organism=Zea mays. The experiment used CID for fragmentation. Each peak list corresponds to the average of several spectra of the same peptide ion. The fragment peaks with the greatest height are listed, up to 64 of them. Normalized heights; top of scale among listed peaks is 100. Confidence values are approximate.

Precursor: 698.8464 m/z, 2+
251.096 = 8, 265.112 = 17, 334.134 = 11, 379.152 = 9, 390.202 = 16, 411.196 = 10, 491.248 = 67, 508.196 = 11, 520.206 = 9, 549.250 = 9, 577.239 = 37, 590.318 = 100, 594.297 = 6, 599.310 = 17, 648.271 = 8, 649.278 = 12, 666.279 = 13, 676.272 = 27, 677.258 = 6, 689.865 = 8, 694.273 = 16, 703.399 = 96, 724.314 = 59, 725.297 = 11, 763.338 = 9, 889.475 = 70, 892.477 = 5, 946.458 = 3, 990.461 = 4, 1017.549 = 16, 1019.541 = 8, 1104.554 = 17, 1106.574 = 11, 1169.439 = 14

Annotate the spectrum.
251.096 int(YS) | 265.112 a2 | 379.152 int(YSQ) | 390.202 y3 | 491.248 y4 | 508.196 b4 | 590.318 y5 | 666.279 a5 | 676.272 b5-H2O | 677.258 b5-NH3 | 694.273 b5 | 703.399 y6 | 889.475 y7 | 1104.554 y9

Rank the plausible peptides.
{"EYSQWIVTSQR": 0.99}